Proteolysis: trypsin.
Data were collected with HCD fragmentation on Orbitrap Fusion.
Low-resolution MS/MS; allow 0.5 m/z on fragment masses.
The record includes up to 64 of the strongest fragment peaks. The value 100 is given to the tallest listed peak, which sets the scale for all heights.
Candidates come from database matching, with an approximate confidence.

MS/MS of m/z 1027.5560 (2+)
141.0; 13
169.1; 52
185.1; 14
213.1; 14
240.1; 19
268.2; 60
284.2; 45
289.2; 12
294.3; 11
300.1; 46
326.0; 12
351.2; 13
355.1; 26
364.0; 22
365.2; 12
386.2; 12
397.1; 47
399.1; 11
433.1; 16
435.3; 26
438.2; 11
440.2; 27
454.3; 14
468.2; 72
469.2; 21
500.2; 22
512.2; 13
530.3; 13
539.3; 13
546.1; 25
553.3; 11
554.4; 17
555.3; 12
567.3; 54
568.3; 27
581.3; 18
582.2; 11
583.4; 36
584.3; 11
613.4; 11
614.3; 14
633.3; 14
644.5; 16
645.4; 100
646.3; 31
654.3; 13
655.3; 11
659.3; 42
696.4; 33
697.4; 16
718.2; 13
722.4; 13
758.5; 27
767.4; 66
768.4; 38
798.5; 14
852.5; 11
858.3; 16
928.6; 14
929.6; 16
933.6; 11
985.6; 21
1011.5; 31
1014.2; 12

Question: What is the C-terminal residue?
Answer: K = lysine.

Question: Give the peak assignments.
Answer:
y3: 364.0
y4: 435.3
y6: 645.4
y7: 758.5
y9: 928.6
y12^2+: 644.5
b2: 185.1
b3: 300.1
b4: 397.1
b5: 468.2
b6: 567.3
b7: 696.4
b8: 767.4
y2-H2O: 289.2
y5-H2O: 530.3
a5: 440.2
a6: 539.3
b5 M+1: 469.2
b6 M+1: 568.3
y6 M+1: 646.3
b7 M+1: 697.4
b8 M+1: 768.4

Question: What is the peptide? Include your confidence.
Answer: LADPAVEAPYVAVLPIAGC[Carbamidomethyl]K [firm]